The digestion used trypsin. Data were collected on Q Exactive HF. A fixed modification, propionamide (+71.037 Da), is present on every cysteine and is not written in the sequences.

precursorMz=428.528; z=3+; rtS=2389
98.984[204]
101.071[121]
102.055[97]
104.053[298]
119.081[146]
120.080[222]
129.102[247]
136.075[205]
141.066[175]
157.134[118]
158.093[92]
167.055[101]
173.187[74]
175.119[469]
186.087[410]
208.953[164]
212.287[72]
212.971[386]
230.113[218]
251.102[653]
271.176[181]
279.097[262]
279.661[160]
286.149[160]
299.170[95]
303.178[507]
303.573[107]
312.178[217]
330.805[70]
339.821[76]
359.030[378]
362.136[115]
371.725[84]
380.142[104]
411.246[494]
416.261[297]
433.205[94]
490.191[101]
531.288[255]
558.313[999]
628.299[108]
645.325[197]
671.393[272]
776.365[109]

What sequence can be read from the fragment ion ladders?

At charge 3+, a precursor m/z of 428.528 gives a neutral mass of 1282.562 Da.

The y ladder begins at 19.018 (water plus a proton) and is read from the C-terminus:
y1 175.119: +156.101 = R
y2 303.178: +128.059 = Q
y3 416.261: +113.083 = L/I
y4 531.288: +115.027 = D
y5 645.325: +114.037 = N
y6 776.365: +131.040 = M
Step from the final y ion to the whole peptide (MH+): 507.20 = a gap that this step does not resolve

b series (read from the N-terminus; start 1.007, a proton):
b2 279.097: +278.090 = possibly D + Y, or F + M, or M + M(+15.99)
b3 380.142: +101.045 = T

b 380.142 plus y 776.365 differs from the neutral mass plus two protons by 128.07 = Q

Reading, N- to C-terminus: [gap 278.090]TQMNDLQR (unresolved stretches are given as masses). L = Leu or Ile.

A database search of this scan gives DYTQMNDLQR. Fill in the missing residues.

- DY: calculated 278.090, observed 278.090
Its calculated mass is 1282.561 Da, and the precursor gives 1282.562.

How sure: high
Fragment assignments:
Q immonium: 101.071
M immonium: 104.053
Y immonium: 136.075
y1-NH3: 158.093
y1: 175.119
a2: 251.102
b2: 279.097
y2-NH3: 286.149
y2: 303.178
b3-H2O: 362.136
b3: 380.142
y3: 416.261
b4-H2O: 490.191
y4: 531.288
y5-NH3: 628.299
y5: 645.325
y6: 776.365